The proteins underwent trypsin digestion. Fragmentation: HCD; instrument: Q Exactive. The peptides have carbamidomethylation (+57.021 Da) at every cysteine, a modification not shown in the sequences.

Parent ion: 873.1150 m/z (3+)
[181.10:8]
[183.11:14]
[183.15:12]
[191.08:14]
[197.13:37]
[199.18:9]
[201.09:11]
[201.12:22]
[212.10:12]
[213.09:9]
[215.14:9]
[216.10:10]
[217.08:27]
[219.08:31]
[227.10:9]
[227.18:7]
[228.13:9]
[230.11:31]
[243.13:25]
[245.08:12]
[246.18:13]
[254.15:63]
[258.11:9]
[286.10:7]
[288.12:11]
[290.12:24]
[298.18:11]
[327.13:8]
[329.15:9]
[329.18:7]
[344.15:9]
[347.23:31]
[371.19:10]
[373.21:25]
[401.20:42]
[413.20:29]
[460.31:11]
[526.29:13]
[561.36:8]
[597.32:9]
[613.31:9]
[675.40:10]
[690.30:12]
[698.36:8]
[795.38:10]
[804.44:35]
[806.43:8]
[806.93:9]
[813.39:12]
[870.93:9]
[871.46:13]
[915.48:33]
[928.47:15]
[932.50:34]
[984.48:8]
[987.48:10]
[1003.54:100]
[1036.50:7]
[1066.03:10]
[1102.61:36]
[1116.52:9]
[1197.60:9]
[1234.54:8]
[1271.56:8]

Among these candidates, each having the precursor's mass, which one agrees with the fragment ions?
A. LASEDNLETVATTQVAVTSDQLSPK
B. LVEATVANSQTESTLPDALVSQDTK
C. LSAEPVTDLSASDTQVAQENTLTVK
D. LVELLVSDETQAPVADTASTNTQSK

C (LSAEPVTDLSASDTQVAQENTLTVK).

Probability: 0.99
What each peak is:
ion	m/z
b(2)-H2O	183.11
int PV	197.13
int AE	201.09
b(2)	201.12
int TQ-H2O	212.10
int TL	215.14
int NT	216.10
int TD	217.08
int EP	227.10
int QV	228.13
int TQ	230.11
y(2)	246.18
b(3)-H2O	254.15
int QE	258.11
int SAE	288.12
int PVT	298.18
int AQE	329.15
int TQV	329.18
y(3)	347.23
a(4)	373.21
b(4)	401.20
int PVTD	413.20
y(4)	460.31
int PVTDL	526.29
y(5)	561.36
b(6)	597.32
y(6)	675.40
b(7)	698.36
b(8)-H2O	795.38
y(7)	804.44
b(8)	813.39
y(8)-NH3	915.48
y(8)	932.50
y(9)	1003.54
y(10)	1102.61